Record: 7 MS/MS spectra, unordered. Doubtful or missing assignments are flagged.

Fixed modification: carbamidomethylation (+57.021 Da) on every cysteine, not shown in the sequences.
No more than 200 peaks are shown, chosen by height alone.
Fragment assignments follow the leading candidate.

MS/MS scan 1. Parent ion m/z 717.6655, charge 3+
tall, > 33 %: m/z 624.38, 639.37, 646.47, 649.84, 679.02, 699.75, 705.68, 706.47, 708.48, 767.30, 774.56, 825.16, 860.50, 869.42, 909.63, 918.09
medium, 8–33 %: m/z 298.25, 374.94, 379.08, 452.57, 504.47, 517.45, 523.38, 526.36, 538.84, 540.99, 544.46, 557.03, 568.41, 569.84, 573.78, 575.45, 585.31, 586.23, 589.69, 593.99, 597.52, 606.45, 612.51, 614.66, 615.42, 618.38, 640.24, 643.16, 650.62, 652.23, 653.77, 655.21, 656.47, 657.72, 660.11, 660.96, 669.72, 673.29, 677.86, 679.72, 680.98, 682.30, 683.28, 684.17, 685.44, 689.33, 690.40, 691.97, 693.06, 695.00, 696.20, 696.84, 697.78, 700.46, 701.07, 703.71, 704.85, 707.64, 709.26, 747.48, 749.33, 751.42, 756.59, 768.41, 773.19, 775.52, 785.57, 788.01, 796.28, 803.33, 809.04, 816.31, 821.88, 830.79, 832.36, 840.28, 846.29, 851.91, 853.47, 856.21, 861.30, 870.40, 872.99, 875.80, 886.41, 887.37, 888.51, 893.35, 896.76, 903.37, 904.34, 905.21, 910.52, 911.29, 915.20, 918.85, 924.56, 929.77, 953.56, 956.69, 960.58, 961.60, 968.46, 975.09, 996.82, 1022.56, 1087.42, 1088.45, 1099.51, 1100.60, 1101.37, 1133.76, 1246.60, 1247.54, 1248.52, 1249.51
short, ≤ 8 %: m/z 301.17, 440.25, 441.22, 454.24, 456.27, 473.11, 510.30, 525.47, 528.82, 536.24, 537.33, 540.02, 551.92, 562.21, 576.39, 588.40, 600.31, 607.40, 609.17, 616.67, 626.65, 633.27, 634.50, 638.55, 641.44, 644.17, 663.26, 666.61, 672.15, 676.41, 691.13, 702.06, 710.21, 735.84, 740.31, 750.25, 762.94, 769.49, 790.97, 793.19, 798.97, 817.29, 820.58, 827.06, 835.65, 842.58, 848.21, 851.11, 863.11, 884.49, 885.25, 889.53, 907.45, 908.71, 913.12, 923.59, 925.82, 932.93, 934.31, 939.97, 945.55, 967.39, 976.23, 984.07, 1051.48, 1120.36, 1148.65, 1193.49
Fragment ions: y15++ (918.09); y13++ (825.16); y10++ (624.38); y14++ (860.50); y11++ (705.68); y17+++ (679.02); y12++ (774.56); y5 (639.37); y6 (767.30); y15+++ (612.51); y10 (1247.54); b8 (903.37); b13++ (756.59); b15++ or y7-H2O (886.41); b14++ (821.88); y6 13C (768.41); b11 (1246.60); y3 (379.08); y10 13C (1248.52); y5 13C (640.24); b10 (1099.51); b10 13C (1100.60); b7 (740.31); y8 (1051.48)
Likeliest peptide: DSIDATHYPVFHQMEGFR isolated at M+1
Probability: 99%
Share of listed intensity explained: 23% | Organism: Ceratopteris richardii

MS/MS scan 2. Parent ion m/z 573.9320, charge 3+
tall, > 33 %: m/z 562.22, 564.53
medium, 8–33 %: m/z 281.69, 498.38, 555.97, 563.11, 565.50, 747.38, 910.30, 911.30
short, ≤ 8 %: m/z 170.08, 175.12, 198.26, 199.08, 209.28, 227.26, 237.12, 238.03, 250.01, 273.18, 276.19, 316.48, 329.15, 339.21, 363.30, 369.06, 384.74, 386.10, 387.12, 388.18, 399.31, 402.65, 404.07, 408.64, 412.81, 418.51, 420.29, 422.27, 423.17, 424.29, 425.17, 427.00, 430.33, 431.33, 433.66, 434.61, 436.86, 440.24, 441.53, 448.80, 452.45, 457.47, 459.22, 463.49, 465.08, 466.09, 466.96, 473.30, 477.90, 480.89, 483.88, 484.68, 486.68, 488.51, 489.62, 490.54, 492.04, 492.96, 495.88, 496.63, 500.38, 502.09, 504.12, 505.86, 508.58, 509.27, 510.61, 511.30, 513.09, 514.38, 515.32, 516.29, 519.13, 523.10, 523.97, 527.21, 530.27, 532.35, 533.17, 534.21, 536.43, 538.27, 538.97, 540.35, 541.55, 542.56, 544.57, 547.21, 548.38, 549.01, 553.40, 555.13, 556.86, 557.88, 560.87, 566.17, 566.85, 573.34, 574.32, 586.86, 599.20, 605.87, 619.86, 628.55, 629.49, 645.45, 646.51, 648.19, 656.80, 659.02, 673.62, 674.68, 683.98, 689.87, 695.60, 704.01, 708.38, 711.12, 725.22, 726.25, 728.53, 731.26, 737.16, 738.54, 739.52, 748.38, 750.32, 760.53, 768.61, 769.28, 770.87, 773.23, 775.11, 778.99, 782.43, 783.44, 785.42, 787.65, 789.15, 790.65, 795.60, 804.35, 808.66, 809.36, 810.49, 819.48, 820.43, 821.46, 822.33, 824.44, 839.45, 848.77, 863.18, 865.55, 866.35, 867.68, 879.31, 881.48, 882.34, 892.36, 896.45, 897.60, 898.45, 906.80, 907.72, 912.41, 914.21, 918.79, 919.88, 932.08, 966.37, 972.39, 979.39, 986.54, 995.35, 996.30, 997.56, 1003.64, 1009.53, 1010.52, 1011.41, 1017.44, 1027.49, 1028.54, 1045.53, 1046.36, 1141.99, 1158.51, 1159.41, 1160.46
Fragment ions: y5 (562.22); y5 13C (563.11); y14++ (747.38); y5++ (281.69); b10++ (498.38); b11 (1158.51); b10 (995.35); y6 (725.22); b11 13C (1159.41); y4 (465.08); b9 (881.48); y7 (839.45); b10 13C (996.30); b8++ (412.81); y6 13C (726.25); b9 13C (882.34)
Likeliest peptide: IISHNGDSGNYPGCTK
Probability: 99%
Mass error: +3.4 ppm | Share of listed intensity explained: 29% | Organism: Ceratopteris richardii

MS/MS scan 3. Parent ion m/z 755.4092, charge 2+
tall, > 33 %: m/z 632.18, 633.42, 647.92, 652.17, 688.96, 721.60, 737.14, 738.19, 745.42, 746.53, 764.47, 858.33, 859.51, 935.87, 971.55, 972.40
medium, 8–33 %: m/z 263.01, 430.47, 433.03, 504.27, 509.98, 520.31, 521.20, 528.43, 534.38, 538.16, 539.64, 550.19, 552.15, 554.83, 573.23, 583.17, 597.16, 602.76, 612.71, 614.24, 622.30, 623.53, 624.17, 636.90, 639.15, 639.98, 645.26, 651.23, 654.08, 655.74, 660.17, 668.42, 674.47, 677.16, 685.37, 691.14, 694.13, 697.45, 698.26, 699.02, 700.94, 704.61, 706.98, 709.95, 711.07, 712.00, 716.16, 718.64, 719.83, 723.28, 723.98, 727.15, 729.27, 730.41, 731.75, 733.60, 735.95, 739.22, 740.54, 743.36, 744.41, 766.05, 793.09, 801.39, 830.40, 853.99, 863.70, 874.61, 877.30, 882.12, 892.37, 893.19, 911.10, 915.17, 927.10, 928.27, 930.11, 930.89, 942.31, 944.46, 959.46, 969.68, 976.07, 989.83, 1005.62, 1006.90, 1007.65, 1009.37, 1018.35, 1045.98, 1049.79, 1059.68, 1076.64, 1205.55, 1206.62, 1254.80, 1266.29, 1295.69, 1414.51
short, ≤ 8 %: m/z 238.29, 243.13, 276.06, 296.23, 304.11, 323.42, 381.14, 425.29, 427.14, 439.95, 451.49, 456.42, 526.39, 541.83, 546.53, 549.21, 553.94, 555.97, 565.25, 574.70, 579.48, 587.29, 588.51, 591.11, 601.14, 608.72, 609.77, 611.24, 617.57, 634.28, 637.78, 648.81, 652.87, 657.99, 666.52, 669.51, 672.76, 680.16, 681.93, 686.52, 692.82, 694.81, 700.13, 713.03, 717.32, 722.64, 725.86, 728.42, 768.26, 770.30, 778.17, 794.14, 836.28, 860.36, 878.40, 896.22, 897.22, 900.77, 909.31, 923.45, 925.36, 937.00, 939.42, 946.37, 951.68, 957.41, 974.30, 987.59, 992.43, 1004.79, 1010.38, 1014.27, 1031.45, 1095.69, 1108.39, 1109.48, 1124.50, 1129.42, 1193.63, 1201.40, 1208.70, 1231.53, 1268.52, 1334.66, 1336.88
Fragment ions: y6 (745.42); y7 (858.33); y5 (632.18); y8 (971.55); y11++ (647.92); y7 13C (859.51); y8 13C (972.40); b7 (764.47); b11 (1205.55); b6 (651.23); b5 (538.16); b11 13C (1206.62); y3 (433.03); y4 (504.27); y9++ (554.83); y5-H2O (614.24); y2 (304.11); b12 (1334.66)
Likeliest peptide: TLEGHLLIQAEER isolated at M+1
Probability: 99%
Share of listed intensity explained: 21% | Organism: Ceratopteris richardii

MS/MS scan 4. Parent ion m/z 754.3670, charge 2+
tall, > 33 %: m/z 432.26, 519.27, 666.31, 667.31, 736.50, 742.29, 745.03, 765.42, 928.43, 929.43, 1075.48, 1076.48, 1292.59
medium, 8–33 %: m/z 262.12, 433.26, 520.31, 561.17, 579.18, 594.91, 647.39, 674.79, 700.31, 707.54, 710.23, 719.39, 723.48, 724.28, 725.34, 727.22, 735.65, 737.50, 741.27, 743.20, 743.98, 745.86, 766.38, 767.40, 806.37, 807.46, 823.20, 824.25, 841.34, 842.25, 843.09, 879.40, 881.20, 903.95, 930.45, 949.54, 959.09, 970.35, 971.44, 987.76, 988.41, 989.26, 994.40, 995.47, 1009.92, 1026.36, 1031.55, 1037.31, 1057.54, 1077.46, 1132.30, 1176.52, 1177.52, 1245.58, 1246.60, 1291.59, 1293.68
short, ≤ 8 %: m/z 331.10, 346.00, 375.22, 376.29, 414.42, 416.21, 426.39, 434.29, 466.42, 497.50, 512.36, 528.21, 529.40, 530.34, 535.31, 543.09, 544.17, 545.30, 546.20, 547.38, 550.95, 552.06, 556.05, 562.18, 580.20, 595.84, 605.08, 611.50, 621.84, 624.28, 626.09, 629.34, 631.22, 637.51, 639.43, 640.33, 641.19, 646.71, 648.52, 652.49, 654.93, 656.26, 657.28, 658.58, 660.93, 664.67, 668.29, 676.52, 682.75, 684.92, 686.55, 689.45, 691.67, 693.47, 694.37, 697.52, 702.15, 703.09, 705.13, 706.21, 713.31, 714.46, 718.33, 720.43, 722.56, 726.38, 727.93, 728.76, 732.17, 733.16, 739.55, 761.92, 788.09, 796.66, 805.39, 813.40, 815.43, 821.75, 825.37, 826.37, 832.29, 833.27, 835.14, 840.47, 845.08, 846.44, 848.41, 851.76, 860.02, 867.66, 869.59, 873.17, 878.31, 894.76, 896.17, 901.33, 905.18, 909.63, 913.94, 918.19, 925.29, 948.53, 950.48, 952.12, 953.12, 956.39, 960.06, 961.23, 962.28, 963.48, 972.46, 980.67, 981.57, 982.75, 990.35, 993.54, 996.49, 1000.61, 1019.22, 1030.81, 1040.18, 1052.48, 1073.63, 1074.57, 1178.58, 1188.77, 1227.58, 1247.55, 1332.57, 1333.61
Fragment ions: y6 (666.31); y8 (928.43); parent-H2O++ (745.03); b6 (742.29); y5 (519.27); y7 (765.42); y4 (432.26); y9 (1075.48); y6 13C (667.31); y7 13C (766.38); y11 (1291.59); b7 (841.34); b5 (579.18); b6 13C (743.20); b6-H2O (724.28); b8 (988.41); b5-H2O (561.17); y4 13C (433.26); y10 (1176.52); b11 (1245.58); b8-H2O (970.35); y10 13C (1177.52); b6-H2O 13C (725.34); y2 (262.12); y5 13C (520.31); b3 (331.10); b12 (1332.57); b5 13C (580.20); b12 13C (1333.61); b11-H2O (1227.58); y3 (375.22)
Likeliest peptide: SQDTFYVFSGISR isolated at M+1
Probability: 99%
Share of listed intensity explained: 39% | Organism: Ceratopteris richardii

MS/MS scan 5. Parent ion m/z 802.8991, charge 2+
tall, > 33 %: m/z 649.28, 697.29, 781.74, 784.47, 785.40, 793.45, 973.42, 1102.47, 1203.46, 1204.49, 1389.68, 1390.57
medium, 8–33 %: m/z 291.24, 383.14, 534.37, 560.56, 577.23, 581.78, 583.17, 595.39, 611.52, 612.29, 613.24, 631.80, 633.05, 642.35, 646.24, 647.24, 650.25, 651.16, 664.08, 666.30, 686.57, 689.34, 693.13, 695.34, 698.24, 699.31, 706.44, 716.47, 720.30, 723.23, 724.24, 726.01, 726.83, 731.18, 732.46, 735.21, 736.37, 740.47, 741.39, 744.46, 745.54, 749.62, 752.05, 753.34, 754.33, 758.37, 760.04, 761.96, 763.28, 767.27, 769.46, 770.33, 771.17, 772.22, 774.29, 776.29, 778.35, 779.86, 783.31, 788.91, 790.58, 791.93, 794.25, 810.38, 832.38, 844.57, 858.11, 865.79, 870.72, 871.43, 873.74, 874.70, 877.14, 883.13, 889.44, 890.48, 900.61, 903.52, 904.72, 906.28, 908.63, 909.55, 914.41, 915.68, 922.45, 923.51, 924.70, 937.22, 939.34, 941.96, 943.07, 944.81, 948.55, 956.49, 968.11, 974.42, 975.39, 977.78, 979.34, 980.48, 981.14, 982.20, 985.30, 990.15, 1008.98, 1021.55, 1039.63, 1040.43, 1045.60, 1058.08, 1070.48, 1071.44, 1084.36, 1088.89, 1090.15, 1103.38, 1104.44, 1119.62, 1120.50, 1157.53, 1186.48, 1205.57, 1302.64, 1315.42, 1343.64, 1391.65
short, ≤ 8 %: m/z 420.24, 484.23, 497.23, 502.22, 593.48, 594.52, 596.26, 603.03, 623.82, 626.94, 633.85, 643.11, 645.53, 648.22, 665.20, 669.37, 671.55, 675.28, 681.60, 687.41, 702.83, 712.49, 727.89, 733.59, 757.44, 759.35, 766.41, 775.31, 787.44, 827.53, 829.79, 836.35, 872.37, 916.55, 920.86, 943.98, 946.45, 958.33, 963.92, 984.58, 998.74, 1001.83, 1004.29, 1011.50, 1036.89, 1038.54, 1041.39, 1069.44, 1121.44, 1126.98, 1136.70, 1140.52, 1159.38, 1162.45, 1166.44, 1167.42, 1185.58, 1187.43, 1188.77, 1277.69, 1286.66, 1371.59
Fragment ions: parent-H2O++ (793.45); y12 13C (1390.57); y12 (1389.68); y6 (697.29); y10 (1203.46); y8 (973.42); y9 (1102.47); y10 13C (1204.49); y9 13C (1103.38); y8 13C (974.42); y5 (583.17); b8-H2O (889.44); y6 13C (698.24); y10-NH3 (1186.48); y7 (810.38); b4-H2O (383.14); b6-H2O (613.24); y3 (291.24); y11 (1302.64); b9 (1021.55); b8-H2O 13C (890.48); b5-H2O (484.23); y4 (420.24); b5 (502.22); b10-H2O (1166.44); y12-H2O (1371.59); y10-H2O (1185.58); a7 (766.41); y10-NH3 13C (1187.43)
Likeliest peptide: TISVTEYLNYESGK isolated at M+1
Probability: 99%
Share of listed intensity explained: 25% | Organism: Ceratopteris richardii

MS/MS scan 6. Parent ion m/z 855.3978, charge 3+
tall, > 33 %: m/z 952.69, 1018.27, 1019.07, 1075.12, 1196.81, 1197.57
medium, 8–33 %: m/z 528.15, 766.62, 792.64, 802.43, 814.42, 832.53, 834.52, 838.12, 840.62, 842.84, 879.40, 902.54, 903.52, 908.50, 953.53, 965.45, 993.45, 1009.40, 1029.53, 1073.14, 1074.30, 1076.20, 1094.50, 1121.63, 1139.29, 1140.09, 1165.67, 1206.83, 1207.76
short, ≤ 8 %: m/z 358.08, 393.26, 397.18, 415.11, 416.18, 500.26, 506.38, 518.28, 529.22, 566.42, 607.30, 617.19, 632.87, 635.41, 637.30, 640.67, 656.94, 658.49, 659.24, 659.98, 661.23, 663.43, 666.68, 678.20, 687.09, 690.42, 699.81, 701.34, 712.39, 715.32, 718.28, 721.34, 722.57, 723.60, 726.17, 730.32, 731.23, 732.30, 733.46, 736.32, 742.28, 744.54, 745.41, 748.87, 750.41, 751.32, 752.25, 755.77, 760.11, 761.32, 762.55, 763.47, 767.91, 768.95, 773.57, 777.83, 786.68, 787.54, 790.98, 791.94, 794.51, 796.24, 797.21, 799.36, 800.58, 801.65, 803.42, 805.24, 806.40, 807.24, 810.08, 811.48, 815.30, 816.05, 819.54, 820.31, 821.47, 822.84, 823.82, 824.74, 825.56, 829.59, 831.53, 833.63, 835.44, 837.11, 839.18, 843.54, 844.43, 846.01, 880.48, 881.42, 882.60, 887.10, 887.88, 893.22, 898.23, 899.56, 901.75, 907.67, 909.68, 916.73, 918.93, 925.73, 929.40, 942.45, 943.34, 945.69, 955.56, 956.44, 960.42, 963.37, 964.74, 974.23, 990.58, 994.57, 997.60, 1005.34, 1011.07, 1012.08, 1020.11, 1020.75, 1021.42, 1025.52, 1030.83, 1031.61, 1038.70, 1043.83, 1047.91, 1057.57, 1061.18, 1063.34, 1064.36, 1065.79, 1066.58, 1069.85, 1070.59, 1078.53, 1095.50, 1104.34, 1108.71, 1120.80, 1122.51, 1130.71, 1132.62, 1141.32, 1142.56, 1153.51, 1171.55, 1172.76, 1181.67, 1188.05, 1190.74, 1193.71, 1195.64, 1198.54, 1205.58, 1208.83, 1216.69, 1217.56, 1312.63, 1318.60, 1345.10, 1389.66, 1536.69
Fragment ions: y17++ (1018.27); y20++ (1196.81); y16++ (952.69); y12++ (766.62); y17-NH3++ or y17-H2O++ (1009.40); y19++ (1139.29); b5 (528.15); b16-H2O++ (832.53); b6 (659.24); b5 13C (529.22); b9 (960.42)
Likeliest peptide: GIDEIMTSLAAEDGYDWQEYKK isolated at M+2
Probability: 70%

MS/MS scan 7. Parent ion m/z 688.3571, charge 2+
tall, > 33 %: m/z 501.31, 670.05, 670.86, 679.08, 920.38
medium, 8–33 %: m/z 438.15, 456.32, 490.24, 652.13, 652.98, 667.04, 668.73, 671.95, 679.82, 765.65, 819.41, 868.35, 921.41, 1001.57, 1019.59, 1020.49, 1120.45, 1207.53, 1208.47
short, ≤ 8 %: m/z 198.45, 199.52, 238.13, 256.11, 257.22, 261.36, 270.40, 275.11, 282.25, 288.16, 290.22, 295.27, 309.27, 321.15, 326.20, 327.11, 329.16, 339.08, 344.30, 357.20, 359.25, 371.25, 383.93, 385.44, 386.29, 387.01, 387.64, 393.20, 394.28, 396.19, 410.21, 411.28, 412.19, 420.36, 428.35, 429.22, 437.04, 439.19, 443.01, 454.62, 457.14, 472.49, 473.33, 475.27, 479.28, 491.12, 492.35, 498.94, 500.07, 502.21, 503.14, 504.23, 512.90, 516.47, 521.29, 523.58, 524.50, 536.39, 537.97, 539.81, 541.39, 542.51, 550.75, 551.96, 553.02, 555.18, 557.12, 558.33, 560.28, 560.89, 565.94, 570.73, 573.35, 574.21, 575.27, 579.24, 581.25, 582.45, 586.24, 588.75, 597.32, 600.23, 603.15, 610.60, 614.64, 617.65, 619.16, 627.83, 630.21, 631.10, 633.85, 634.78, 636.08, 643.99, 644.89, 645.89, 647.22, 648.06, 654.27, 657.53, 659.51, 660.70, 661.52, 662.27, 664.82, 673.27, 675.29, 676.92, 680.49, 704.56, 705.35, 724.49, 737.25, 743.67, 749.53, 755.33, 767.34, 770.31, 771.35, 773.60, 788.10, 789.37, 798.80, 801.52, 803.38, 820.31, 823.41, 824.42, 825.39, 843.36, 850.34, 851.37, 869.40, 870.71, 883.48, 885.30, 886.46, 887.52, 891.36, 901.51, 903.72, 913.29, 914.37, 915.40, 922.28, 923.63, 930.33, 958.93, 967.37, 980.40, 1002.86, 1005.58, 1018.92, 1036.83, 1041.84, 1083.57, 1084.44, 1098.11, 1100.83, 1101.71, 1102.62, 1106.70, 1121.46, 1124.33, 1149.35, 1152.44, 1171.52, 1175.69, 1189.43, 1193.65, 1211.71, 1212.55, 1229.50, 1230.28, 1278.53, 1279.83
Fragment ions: y9-H2O++ (501.31); y8 (920.38); parent-H2O++ (679.08); y8 13C (921.41); y11 (1207.53); y11 13C (1208.47); y4 (490.24); y9 (1019.59); b5-H2O (438.15); b9-H2O (868.35); y10 (1120.45); y7 (819.41); y9 13C (1020.49); b5 (456.32); y9-H2O (1001.57); b4-H2O (339.08); y7 13C (820.31); b9-H2O 13C (869.40); a4 (329.16); b12 (1229.50); y5 (603.15); b7-H2O (654.27); y12 (1278.53); b12-NH3 (1212.55); b5-H2O 13C (439.19); b8-H2O (755.33); b4 (357.20); y10 13C (1121.46); b9 (886.46); y4 13C (491.12); b3-H2O (238.13); b11-H2O (1083.57)
Likeliest peptide: PASTVTDTISQQK
Probability: 99%
Mass error: +0.4 ppm | Share of listed intensity explained: 44% | Organism: Ceratopteris richardii

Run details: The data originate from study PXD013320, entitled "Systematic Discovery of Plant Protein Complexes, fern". The sample under study is from Ceratopteris richardii. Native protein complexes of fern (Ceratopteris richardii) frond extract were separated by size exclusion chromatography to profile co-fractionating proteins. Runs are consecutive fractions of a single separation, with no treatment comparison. The sample was digested using trypsin. The instrument used was Orbitrap Fusion. Fragment masses are of low resolution, good to about 0.5 m/z.